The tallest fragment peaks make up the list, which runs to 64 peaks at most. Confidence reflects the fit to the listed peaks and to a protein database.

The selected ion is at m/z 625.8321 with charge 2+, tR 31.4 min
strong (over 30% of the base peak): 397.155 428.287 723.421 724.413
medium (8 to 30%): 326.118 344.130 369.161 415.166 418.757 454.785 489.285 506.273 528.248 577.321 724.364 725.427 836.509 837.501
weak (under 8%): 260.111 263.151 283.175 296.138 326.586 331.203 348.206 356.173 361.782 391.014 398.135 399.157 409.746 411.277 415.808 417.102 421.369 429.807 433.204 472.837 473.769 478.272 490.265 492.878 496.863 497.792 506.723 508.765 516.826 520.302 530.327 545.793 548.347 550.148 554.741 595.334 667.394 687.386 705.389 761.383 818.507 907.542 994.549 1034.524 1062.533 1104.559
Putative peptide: C[Pyro-carbamidomethyl]LSAIGTHPLAK, probability 75%
Explained peaks: GTH internal at 296.138, b3-H2O at 326.118, b3 at 344.130, HPL internal at 348.206, b4-H2O at 397.155, y8-H2O++ at 409.746, b4 at 415.166, y8++ at 418.757, y4 at 428.287, y10-NH3++ at 489.285, y10++ at 497.792, b5 at 528.248, y7 at 723.421, y8-H2O at 818.507, y8 at 836.509, y9 at 907.542, b11 at 1104.559

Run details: The sample is from Ovis aries. The proteins had been digested by trypsin. Tandem mass spectra were obtained on timsTOF Pro.